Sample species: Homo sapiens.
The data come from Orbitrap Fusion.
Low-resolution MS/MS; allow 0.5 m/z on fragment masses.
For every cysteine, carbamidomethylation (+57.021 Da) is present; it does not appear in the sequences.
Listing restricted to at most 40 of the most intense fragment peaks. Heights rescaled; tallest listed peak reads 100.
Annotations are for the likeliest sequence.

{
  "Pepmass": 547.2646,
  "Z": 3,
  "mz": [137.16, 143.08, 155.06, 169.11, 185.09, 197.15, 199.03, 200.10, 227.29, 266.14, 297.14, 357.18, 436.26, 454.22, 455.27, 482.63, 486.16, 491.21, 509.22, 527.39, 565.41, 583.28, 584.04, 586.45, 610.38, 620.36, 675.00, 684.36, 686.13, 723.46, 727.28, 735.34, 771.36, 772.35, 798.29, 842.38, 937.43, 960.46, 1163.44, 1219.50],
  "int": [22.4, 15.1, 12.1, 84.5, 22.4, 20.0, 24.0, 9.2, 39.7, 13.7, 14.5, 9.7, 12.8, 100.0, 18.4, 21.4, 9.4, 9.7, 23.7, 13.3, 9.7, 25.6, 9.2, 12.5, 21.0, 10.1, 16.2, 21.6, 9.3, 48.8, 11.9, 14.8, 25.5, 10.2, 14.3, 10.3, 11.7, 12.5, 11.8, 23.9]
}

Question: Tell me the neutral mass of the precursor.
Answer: Neutral mass: 1638.772 Da; formula: (m/z − 1.00728) × 3.

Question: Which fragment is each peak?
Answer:
  185.09 y1+
  199.03 a2+
  357.18 y3+
  436.26 y4-H2O+
  454.22 y4+
  455.27 y4+ isotope
  509.22 b5-H2O+
  583.28 y5+
  684.36 y6+
  727.28 b7+
  771.36 y7+
  772.35 y7+ isotope
  798.29 b8+
  842.38 y8+

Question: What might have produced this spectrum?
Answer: EPAQTEAAASTEPATR(+10), 0.99

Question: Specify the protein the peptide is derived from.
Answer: ATP-dependent RNA helicase DDX51 (DDX51, Q8N8A6), residues 50 to 65.

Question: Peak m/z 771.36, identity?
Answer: At m/z 771.36 the ion is y7+, which denotes the last 7 residues (STEPATR), charge 1+.

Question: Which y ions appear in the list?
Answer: y1, y3, y4, y5, y6, y7 and y8.